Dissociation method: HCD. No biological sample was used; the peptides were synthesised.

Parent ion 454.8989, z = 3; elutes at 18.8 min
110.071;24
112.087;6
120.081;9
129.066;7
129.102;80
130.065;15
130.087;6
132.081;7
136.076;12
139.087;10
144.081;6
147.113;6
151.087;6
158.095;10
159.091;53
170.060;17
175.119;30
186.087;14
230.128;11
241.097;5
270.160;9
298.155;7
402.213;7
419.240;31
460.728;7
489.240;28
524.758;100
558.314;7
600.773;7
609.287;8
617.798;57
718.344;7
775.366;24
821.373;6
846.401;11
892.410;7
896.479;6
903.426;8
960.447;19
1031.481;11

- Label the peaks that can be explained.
  175.119 → y1 +R
419.240 → y3 +PF
460.728 → y8++
489.240 → y9++ +G
524.758 → y10++ +A
617.798 → y11++ +W
158.095 → b2++ +KW
402.213 → y3-NH3
558.314 → y4-NH3
718.344 → y5-NH3
775.366 → y6-NH3
846.401 → y7-NH3
903.426 → y8-NH3
960.447 → y9-NH3
1031.481 → y10-NH3
609.287 → y11-NH3++
298.155 → b2-NH3
129.066 → int AG
186.087 → int AGG
112.087 → immonium R-NH3
120.081 → immonium F
159.091 → immonium W

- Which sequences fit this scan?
  1. KWAGGAGC(+57.02)RPFR | 0.99

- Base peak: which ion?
  The peak at m/z 524.758 is assigned to y10++, which represents the last 10 residues (AGGAGCRPFR), charge 2+.